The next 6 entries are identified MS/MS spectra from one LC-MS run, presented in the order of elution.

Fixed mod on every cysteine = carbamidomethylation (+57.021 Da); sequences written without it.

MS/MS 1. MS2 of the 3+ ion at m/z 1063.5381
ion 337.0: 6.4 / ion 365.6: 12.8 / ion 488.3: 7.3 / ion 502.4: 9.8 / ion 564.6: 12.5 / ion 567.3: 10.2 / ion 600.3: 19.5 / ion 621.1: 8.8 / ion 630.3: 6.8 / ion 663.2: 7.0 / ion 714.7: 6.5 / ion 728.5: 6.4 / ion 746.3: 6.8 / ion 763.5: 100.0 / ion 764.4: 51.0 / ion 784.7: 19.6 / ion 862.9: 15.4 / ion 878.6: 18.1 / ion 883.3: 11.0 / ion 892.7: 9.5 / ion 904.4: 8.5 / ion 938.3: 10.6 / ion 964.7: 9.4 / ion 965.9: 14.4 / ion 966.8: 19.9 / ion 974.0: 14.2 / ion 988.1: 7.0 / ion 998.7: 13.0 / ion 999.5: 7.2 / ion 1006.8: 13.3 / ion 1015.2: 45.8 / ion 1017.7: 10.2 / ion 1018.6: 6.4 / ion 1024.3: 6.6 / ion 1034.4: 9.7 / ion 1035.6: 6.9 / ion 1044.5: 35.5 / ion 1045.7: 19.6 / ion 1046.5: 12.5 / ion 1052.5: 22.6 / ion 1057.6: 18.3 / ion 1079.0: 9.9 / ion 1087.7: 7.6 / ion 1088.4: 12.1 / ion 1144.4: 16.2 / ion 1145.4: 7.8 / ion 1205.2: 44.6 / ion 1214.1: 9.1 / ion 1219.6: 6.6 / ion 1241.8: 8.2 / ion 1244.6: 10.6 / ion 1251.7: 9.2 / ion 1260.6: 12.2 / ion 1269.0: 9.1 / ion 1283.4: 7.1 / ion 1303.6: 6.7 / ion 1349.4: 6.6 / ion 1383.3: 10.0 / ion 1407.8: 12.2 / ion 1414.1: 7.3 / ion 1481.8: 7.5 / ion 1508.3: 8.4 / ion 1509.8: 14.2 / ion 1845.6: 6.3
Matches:
* QVHAQVSSHQRPNTVIYVEHDPVYTAGR [fairly confident]
Modifications: none
Source protein: Octanoyltransferase (lipB, A0A9X5LSR0)
Position in protein: 43-70
Residues whose order the peaks leave open: Q1-V2, H3-V6, S7-Q10, P12-V18, P22-V23, Y24-R28
What each peak is:
  567.3 y5
  663.2 b6
  746.3 y7-NH3
  763.5 y7
  764.4 y7 isotope
  878.6 y8
  883.3 b16-H2O++
  964.7 b17-H2O++
  965.9 y17++
  988.1 y26+++
  1044.5 y18++
  1057.6 parent-H2O+++
  1087.7 b19++
  1144.4 y10
  1145.4 y10 isotope
  1214.1 b21++
  1241.8 b11-NH3

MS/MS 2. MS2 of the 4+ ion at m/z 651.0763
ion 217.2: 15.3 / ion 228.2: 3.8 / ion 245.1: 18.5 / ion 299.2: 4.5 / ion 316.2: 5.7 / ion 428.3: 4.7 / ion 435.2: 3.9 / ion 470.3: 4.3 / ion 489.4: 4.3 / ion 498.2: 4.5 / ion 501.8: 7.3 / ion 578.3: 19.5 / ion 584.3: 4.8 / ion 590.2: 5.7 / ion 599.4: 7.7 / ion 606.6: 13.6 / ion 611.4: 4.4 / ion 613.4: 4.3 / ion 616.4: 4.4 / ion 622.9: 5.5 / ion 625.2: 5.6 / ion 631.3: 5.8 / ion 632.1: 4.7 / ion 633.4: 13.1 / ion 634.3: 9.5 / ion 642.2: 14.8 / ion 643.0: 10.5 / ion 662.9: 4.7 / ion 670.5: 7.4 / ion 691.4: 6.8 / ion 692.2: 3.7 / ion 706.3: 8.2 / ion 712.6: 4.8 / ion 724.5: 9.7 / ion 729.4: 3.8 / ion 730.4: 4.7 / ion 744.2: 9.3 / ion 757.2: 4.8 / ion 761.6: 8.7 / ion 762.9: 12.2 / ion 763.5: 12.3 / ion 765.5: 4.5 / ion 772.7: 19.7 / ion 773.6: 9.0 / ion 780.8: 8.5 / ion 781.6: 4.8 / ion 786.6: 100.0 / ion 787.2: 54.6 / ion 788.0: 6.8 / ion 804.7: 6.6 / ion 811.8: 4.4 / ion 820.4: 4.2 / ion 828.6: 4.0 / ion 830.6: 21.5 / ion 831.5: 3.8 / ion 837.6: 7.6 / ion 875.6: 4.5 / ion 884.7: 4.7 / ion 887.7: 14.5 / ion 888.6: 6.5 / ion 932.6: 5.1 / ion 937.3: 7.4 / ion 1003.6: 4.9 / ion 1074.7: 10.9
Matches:
* LMAGNELVTEGFKPGQVGSSAM(+15.99)PHK [confident]
Modifications: oxidation on M22
Residues whose order the peaks leave open: L1-M2, G4-E6, T9-E10, G11-F12, P14-V17, G18-K25
What each peak is:
  217.2 a2
  245.1 b2
  316.2 b3
  606.6 y12++
  616.4 b6
  670.5 y13++
  729.4 b7
  744.2 y14++ or y21+++
  762.9 y22+++
  772.7 y15++
  786.6 y23+++
  830.6 y8
  831.5 y8 isotope
  887.7 y17++
  937.3 y18++

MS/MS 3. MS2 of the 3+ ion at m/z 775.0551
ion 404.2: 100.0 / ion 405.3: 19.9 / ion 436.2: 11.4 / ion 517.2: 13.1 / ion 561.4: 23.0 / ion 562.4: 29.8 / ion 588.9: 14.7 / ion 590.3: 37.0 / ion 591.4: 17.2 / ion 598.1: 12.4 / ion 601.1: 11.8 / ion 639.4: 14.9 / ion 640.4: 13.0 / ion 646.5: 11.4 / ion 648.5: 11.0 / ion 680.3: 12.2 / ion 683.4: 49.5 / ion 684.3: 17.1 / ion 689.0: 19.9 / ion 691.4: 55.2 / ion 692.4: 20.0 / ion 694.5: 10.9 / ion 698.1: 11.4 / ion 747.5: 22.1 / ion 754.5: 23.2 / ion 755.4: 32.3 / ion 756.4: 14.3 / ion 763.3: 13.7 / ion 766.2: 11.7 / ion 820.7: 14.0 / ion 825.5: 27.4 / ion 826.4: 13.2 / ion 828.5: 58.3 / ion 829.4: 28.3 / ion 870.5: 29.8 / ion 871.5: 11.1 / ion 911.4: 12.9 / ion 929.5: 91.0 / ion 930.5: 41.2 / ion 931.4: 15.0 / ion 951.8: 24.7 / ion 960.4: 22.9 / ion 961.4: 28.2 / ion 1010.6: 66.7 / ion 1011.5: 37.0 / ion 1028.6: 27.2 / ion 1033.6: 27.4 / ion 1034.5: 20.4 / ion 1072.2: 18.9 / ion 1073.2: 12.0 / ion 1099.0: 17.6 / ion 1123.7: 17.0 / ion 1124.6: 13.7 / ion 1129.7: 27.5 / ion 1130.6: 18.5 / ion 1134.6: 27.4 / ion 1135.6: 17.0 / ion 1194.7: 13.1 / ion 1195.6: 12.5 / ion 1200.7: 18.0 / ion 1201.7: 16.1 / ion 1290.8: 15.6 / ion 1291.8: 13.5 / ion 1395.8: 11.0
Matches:
* RFTYDAAGQLATVTHTADGATR [confident]
Modifications: none
Residues whose order the peaks leave open: R1-D5, G8-L10, A17-D18, G19-R22
What each peak is:
  404.2 y4
  562.4 b10++
  588.9 b11-H2O++
  590.3 y6
  591.4 y6 isotope
  598.1 b11++
  601.1 y12++
  639.4 b12-H2O++
  648.5 b12++ or y13-H2O++
  683.4 b5
  684.3 b5 isotope
  689.0 b13-H2O++
  691.4 y7
  692.4 y7 isotope
  698.1 b13++
  754.5 b6
  825.5 b7
  826.4 b7 isotope
  828.5 y8
  829.4 y8 isotope
  929.5 y9
  930.5 y9 isotope
  960.4 b18++ or y19++
  1010.6 y20++ or b9
  1028.6 y10
  1123.7 b10
  1124.6 b10 isotope
  1129.7 y11
  1130.6 y11 isotope
  1194.7 b11
  1200.7 y12
  1201.7 y12 isotope

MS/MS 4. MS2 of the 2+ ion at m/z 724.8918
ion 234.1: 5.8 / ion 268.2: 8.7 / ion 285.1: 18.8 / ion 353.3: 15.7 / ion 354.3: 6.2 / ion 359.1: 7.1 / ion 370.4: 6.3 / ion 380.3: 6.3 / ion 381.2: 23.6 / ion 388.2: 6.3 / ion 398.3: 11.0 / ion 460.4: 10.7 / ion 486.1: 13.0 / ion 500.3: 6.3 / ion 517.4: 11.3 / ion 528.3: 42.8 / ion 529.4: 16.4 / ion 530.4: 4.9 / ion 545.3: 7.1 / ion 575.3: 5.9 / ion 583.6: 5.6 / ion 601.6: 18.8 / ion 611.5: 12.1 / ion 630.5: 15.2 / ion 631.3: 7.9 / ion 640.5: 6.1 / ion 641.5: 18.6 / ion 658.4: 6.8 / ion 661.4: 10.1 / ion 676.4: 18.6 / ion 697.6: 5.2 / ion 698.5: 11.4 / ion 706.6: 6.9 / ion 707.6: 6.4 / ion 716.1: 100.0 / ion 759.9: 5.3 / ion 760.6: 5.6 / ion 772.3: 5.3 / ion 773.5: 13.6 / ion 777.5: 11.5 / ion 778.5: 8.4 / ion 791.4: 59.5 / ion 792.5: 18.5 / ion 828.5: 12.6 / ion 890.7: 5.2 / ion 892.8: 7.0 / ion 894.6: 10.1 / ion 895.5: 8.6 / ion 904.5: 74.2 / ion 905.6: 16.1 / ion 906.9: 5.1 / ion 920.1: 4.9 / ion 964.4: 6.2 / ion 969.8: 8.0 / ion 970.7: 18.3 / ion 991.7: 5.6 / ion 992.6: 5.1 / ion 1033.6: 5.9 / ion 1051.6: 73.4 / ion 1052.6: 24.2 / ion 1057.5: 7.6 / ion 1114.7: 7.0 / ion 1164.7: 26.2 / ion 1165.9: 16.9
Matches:
* QGVIFLDTDTALR [confident]
Modifications: none
Residues whose order the peaks leave open: Q1-V3, A11-R13
What each peak is:
  268.2 b3-NH3
  285.1 b3
  359.1 y3
  370.4 a4
  380.3 b4-H2O
  381.2 b4-NH3
  398.3 b4
  460.4 y4
  517.4 a5
  528.3 b5-NH3
  529.4 b5-NH3 isotope
  545.3 b5
  575.3 y5
  640.5 b6-H2O
  676.4 y6
  716.1 parent-H2O++
  773.5 b7
  791.4 y7
  792.5 y7 isotope
  904.5 y8
  905.6 y8 isotope
  1033.6 y9-H2O
  1051.6 y9
  1052.6 y9 isotope
  1164.7 y10
  1165.9 y10 isotope

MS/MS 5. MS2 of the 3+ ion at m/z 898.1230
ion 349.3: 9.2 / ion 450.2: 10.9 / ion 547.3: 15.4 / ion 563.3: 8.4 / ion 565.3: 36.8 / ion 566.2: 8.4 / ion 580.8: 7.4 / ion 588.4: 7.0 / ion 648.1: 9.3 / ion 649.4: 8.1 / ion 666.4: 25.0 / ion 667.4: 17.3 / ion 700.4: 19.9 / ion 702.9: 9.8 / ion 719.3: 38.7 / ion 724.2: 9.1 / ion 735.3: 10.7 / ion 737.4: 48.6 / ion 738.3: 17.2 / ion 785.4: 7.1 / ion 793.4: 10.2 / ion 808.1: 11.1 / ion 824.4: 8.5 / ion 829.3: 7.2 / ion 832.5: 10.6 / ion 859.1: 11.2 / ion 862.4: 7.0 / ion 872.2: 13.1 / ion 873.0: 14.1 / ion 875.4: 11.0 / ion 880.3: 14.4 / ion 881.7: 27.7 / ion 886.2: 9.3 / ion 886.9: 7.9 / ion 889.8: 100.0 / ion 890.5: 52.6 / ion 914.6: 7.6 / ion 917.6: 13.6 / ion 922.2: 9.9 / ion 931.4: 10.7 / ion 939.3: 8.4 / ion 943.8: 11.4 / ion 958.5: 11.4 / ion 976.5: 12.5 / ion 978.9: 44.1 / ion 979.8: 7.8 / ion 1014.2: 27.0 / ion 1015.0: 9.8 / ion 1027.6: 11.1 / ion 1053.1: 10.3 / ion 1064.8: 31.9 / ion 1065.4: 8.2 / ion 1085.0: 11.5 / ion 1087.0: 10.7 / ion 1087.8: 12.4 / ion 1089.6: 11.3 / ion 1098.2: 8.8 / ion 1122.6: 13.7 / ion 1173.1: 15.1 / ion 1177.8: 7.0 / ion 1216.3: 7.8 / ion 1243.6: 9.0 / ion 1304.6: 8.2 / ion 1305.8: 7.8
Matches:
* AHPDATSHTAAVTAAVLEVLATDTSSR [fairly confident]
Modifications: none
Source protein: Heat-inducible transcription repressor HrcA (hrcA, U1FGX0)
Position in protein: 202-228
Residues whose order the peaks leave open: A1-V19, S26-R27
What each peak is:
  349.3 y3
  450.2 y4
  547.3 y5-H2O
  565.3 y5
  566.2 y5 isotope
  649.4 y6-NH3
  666.4 y6 or b14++
  719.3 y7-H2O
  737.4 y7
  738.3 y7 isotope
  808.1 b17++ or y16-H2O++
  832.5 y8-H2O
  890.5 a9
  922.2 b19++
  931.4 y9-H2O
  978.9 b20++
  1014.2 b21++
  1064.8 b22++
  1173.1 b24++
  1216.3 b25++

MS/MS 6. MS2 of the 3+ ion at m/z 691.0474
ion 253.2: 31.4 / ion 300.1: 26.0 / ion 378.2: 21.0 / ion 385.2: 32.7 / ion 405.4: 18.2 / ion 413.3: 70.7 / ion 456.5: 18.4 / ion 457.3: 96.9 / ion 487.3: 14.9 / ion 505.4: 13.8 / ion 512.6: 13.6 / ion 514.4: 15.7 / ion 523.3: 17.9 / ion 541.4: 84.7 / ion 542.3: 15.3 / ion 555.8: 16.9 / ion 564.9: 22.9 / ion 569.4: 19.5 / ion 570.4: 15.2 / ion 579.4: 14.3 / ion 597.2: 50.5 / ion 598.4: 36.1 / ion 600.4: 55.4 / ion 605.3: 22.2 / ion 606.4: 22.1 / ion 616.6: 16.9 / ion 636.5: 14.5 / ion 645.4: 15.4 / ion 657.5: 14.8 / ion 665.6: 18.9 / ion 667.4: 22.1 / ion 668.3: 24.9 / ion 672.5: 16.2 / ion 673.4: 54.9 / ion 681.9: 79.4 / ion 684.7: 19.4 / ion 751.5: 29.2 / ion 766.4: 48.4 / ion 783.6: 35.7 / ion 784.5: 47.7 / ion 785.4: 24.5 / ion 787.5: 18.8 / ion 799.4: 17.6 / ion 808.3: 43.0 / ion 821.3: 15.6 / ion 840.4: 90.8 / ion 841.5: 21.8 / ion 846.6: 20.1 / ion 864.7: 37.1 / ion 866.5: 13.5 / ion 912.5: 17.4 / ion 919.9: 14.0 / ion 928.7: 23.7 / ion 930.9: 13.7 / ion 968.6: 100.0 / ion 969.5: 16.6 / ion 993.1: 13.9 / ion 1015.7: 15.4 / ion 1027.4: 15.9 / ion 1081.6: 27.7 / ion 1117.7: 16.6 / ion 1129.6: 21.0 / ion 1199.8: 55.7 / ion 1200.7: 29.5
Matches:
* DIGGIIVIDFIDMVLPANR [fairly confident]
Modifications: none
Source protein: Ribonuclease E (H641_06780, U1F9C3)
Position in protein: 931-949
Residues whose order the peaks leave open: D1-I6, I8-D12, M13-V14, P16-R19
What each peak is:
  457.3 y4
  569.4 b6
  636.5 b12++
  668.3 b7
  751.5 b14++
  808.3 y14++ or b15++

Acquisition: The sample was sourced from Cutibacterium granulosum DSM 20700. Digestion enzyme: trypsin. The spectra come from Orbitrap Fusion Lumos, and fragmentation was by CID. Fragments were measured at unit resolution, so match them within 0.5 m/z.